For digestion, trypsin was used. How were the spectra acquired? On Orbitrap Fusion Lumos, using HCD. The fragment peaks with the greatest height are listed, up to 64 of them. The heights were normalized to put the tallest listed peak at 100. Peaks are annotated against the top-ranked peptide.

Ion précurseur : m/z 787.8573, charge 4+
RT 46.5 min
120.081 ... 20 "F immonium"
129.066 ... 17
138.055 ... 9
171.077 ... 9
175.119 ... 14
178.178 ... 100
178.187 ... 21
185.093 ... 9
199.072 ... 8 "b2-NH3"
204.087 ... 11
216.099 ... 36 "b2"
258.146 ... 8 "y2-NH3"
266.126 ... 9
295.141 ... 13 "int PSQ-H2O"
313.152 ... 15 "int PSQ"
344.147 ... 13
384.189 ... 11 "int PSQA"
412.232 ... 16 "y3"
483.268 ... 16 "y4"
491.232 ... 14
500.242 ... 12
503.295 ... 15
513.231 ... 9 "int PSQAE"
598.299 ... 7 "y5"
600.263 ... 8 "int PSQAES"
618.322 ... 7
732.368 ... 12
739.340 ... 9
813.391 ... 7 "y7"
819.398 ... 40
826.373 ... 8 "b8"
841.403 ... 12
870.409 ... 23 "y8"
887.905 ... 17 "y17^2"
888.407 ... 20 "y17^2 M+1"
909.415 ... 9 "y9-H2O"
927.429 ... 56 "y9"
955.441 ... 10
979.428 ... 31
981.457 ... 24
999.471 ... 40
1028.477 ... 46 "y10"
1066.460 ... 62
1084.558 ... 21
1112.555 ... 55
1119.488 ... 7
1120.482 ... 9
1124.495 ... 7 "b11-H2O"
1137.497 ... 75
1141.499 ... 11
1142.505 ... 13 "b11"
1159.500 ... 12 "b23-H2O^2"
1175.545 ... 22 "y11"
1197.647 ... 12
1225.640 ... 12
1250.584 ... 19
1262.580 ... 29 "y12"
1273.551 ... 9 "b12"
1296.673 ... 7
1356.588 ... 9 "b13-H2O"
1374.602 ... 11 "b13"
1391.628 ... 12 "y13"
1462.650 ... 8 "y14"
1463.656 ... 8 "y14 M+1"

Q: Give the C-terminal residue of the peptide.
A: K, that is, lysine.

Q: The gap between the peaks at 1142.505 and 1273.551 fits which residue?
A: Difference 131.046, in line with methionine (M) (residue mass 131.040).

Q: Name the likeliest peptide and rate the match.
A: TNSDSALHQSTMTPSQAESFTGGSQDAHQK - very high
Likely co-fragmented peptide: MVRPNQDGTLIASC[+57.0215]SNDQTVR, 3+, precursor 788.05. Ions: y1 175.119, y4 503.295, y5 618.322, y6 732.368, y7 819.398, b7 841.403, y8 979.428, b9 999.471, y9 1066.460, b10 1112.555, y10 1137.497, b11 1225.640, y11 1250.584, b12 1296.673